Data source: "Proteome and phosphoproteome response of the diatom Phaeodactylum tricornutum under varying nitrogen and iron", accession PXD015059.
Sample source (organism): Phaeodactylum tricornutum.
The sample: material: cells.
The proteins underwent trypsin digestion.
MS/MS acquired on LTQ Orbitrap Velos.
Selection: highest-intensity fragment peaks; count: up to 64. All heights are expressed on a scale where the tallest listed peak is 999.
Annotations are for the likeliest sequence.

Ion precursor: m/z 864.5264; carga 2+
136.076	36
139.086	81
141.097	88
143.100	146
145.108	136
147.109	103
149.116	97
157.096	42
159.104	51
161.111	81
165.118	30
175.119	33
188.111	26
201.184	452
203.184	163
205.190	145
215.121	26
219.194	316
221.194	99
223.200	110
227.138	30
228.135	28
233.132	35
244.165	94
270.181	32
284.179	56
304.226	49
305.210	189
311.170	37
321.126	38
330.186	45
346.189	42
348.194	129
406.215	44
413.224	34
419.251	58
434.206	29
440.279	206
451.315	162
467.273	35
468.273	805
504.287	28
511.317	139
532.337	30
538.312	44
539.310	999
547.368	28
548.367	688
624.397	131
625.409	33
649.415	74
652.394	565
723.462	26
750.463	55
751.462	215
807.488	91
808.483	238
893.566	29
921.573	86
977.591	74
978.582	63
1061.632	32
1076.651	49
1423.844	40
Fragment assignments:
451.315: y1
548.367: y2
649.415: y3
750.463: y4
807.488: y5
977.591: y7
1076.651: y8
468.273: b1
539.310: b2
652.394: b3
751.462: b4
808.483: b5
921.573: b6
978.582: b7
1061.632: b8-18
440.279: a1
511.317: a2
624.397: a3
723.462: a4
893.566: a6
157.096: internal VG
228.135: internal GLG
270.181: internal IVG
136.076: imm(Y)
305.210: whole tag
Proposed peptides:
1. [iTRAQ8plex]-YAIVGLGTTPK[iTRAQ8plex]	confident
Molecular formula: C66[13C]14H134N18[15N]2O21
Theoretical neutral mass: 1727.0443 Da
Matched intensity: 62%
Bonds covered: 10 of 10
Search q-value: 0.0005
Protein: Cytosol aminopeptidase domain-containing protein (PTTT1_LOCUS52134, A0A8J9XCY1)
Position in protein: 7-17
Order not shown by the fragments: none